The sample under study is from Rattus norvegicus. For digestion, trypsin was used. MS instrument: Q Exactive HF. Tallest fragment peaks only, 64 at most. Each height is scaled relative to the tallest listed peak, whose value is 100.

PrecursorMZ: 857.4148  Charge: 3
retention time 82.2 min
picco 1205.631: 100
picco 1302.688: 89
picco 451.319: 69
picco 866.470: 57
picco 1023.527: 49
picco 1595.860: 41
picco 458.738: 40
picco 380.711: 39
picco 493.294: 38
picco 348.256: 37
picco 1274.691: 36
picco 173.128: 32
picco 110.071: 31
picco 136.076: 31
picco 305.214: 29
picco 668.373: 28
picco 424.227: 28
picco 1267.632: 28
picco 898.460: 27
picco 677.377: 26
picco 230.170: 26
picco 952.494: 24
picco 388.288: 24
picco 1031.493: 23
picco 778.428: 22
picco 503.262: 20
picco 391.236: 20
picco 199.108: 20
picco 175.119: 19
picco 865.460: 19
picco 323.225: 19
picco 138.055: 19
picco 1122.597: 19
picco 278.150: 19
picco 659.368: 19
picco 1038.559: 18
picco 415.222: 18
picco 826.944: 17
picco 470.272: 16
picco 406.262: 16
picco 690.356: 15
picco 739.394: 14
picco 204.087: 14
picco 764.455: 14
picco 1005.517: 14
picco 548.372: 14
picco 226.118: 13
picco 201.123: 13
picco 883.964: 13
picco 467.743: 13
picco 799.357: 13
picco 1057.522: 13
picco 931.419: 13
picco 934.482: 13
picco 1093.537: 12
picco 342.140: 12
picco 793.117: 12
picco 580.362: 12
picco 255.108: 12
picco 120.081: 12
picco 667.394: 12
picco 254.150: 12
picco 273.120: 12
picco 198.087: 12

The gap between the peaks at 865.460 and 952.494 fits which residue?
Spacing 87.034 -> serine (S), residue mass 87.032.

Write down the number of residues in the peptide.
23 residues.

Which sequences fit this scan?
(+304.21)-TSPSTSSAVT(+79.97)PPPVGNQSGQSIS
Assignment confidence: confident, 99%

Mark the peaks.
201.123 y2-H2O | 254.150 internal-PVG | 255.108 internal-QSG-H2O | 273.120 internal-QSG | 305.214 cleaved tag | 391.236 internal-PPPV | 406.262 b1 | 493.294 b2 | 659.368 b4-H2O | 677.377 b4 | 778.428 b5 | 865.460 b6 | 934.482 b7-H2O | 952.494 b7 | 1005.517 b8-H2O | 1023.527 b8 | 1122.597 b9 | 1205.631 b10-H3PO4 | 1267.632 y13 | 1302.688 b11-H3PO4 | 1595.860 b14-H3PO4

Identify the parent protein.
Isoform XA of Plasma membrane calcium-transporting ATPase 4 (Atp2b4, Q64542-2), residues 1147 to 1169.

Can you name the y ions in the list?
y13.